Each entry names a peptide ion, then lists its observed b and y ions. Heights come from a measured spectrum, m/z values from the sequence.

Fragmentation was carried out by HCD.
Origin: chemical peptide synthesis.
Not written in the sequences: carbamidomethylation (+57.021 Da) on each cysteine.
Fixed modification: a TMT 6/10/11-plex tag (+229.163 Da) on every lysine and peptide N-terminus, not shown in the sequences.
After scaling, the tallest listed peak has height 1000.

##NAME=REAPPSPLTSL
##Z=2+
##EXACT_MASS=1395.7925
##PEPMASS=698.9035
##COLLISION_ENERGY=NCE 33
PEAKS
(589.84 1000) b(9)^2
(539.32 940) b(8)^2
(633.36 480) b(10)^2
(586.35 370) b(3)
(867.49 370) b(6)
(530.32 300) y(5)
(811.46 270) y(8)
(434.25 250) b(6)^2
(219.13 230) y(2)
(1077.63 190) b(8)
(482.77 170) b(7)^2
(320.18 150) y(3)
(515.31 130) b(2)
(386.27 70) b(1)
(390.73 70) b(5)^2
(132.10 50) y(1)
(683.40 50) b(4)
(714.40 50) y(7)
(1178.67 40) b(9)
(882.49 30) y(9)
(617.35 20) y(6)
(780.46 10) b(5)
(1265.71 10) b(10)

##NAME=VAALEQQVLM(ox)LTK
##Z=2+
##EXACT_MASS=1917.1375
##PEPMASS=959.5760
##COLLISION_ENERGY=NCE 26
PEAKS
(713.44 1000) b(5)
(329.24 950) b(1)
(376.28 930) y(1)
(584.40 830) b(4)
(477.32 820) y(2)
(471.31 810) b(3)
(1068.63 760) b(8)
(850.53 720) y(5)
(400.28 640) b(2)
(841.50 560) b(6)
(969.56 550) b(7)
(590.41 530) y(3)
(737.44 500) y(4)
(1181.71 450) b(9)
(1205.71 450) y(8)
(1334.76 390) y(9)
(949.60 370) y(6)
(1077.65 350) y(7)
(1589.91 320) y(12)
(1328.74 220) b(10)
(1441.83 210) b(11)
(1542.88 210) b(12)
(1447.84 200) y(10)
(795.46 70) y(12)^2

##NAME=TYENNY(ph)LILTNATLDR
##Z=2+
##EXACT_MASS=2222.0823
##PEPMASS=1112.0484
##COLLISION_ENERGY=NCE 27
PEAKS
(175.12 1000) y(1)
(623.32 440) b(3)
(331.22 390) b(1)
(903.49 390) y(8)
(790.41 360) y(7)
(494.28 350) b(2)
(1320.61 290) b(8)
(689.36 190) y(6)
(1207.52 190) b(7)
(1600.77 190) y(13)
(737.37 180) b(4)
(1433.69 180) b(9)
(504.28 160) y(4)
(1016.57 150) y(9)
(290.15 130) y(2)
(1129.66 120) y(10)
(575.31 110) y(5)
(1486.73 110) y(12)
(403.23 100) y(3)
(851.41 100) b(5)
(1892.88 100) y(15)
(1372.69 70) y(11)
(1729.82 70) y(14)
(1719.82 50) b(12)
(1534.74 30) b(10)
(1648.78 30) b(11)

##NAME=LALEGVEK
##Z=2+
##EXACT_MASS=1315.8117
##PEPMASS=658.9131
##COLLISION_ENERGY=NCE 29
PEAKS
(661.41 1000) y(4)
(656.42 920) b(4)
(974.57 850) y(7)
(343.25 790) b(1)
(414.29 740) b(2)
(790.45 620) y(5)
(903.53 580) y(6)
(376.28 540) y(1)
(527.38 530) b(3)
(941.55 370) b(7)
(505.32 360) y(2)
(812.51 250) b(6)
(713.44 200) b(5)
(604.39 140) y(3)

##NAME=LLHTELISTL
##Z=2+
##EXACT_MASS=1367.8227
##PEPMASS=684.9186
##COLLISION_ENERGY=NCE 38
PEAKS
(412.25 1000) b(5)^2
(468.79 380) b(6)^2
(456.34 130) b(2)
(593.40 110) b(3)
(823.49 100) b(5)
(233.15 60) y(2)
(936.57 60) b(6)
(343.25 50) b(1)
(694.44 30) b(4)
(132.10 20) y(1)
(525.33 20) b(7)^2
(320.18 10) y(3)
(568.85 10) b(8)^2
(1049.66 10) b(7)

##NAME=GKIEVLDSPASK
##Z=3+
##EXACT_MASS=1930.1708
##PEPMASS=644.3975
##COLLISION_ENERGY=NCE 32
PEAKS
(607.38 1000) b(7)^2
(718.43 400) y(5)
(650.90 390) b(8)^2
(631.40 350) y(4)
(443.79 290) b(4)^2
(493.33 240) b(5)^2
(549.87 240) b(6)^2
(833.46 150) y(6)
(316.20 130) y(4)^2
(463.31 110) y(2)
(534.34 100) y(3)
(946.54 70) y(7)
(376.28 60) y(1)
(734.94 50) b(10)^2
(1213.76 50) b(7)
(1045.61 40) y(8)
(359.72 30) y(5)^2
(379.27 30) b(3)^2
(699.42 30) b(9)^2
(886.58 30) b(4)
(1300.79 30) b(8)
(322.73 20) b(2)^2
(778.46 20) b(11)^2
(985.64 20) b(5)
(1098.73 20) b(6)
(1174.65 10) y(9)

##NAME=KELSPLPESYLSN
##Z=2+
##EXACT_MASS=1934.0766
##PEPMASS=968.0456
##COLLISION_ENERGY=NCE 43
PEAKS
(563.87 1000) b(6)^2
(716.47 530) b(2)
(916.59 430) b(4)
(587.43 400) b(1)
(829.55 320) b(3)
(220.09 310) y(2)
(133.06 240) y(1)
(1126.72 240) b(6)
(676.91 190) b(8)^2
(720.43 60) b(9)^2
(1013.64 60) b(5)
(612.39 40) b(7)^2
(333.18 30) y(3)
(1352.82 20) b(8)